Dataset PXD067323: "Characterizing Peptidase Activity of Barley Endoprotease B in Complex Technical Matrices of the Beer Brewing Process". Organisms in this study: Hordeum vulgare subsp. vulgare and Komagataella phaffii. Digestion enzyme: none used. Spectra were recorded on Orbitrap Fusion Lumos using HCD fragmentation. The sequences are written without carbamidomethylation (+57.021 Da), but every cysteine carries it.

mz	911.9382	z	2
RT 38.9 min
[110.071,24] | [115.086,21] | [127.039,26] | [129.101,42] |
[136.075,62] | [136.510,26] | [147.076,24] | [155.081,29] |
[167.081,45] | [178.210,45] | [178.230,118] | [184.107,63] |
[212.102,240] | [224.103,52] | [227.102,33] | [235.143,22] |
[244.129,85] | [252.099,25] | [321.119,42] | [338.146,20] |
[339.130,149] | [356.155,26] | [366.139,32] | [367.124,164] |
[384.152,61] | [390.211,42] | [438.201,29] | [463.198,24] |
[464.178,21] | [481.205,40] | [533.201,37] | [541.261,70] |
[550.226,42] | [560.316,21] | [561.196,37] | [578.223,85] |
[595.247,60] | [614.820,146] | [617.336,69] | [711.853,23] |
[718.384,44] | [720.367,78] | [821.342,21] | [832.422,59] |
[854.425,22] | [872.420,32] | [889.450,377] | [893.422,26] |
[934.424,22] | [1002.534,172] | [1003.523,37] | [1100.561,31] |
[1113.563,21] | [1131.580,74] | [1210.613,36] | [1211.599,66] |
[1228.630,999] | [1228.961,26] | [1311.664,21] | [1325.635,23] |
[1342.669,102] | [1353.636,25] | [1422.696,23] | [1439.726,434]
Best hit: DGPNPNPEIGNTGGLSRQ (secure)
Calculated mass: 1821.8606 Da | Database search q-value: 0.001
Explained peaks:
[110.071,24] "?" | [115.086,21] "?" | [127.039,26] "?" | [129.101,42] "?" |
[136.075,62] "?" | [136.510,26] "?" | [147.076,24] "y1" | [155.081,29] "int GP" |
[167.081,45] "?" | [178.210,45] "?" | [178.230,118] "?" | [184.107,63] "int PN-CO" |
[212.102,240] "int PN" | [224.103,52] "?" | [227.102,33] "int PE" | [235.143,22] "?" |
[244.129,85] "?" | [252.099,25] "b3-H2O" | [321.119,42] "?" | [338.146,20] "?" |
[339.130,149] "?" | [356.155,26] "a4" | [366.139,32] "b4-H2O" | [367.124,164] "b4-NH3" |
[384.152,61] "b4" | [390.211,42] "y3" | [438.201,29] "int PNPE" | [463.198,24] "b5-H2O" |
[464.178,21] "b5-NH3" | [481.205,40] "b5" | [533.201,37] "?" | [541.261,70] "?" |
[550.226,42] "?" | [560.316,21] "y5" | [561.196,37] "?" | [578.223,85] "b6-NH3" |
[595.247,60] "b6" | [614.820,146] "y12++" | [617.336,69] "y6" | [711.853,23] "y14-NH3++" |
[718.384,44] "y7" | [720.367,78] "y14++" | [821.342,21] "b8" | [832.422,59] "y8" |
[854.425,22] "y17++" | [872.420,32] "y9-NH3" | [889.450,377] "y9" | [893.422,26] "?" |
[934.424,22] "b9" | [1002.534,172] "y10" | [1003.523,37] "?" | [1100.561,31] "?" |
[1113.563,21] "y11-H2O" | [1131.580,74] "y11" | [1210.613,36] "y12-H2O" | [1211.599,66] "y12-NH3" |
[1228.630,999] "y12" | [1228.961,26] "?" | [1311.664,21] "?" | [1325.635,23] "y13-NH3" |
[1342.669,102] "y13" | [1353.636,25] "?" | [1422.696,23] "y14-NH3" | [1439.726,434] "y14"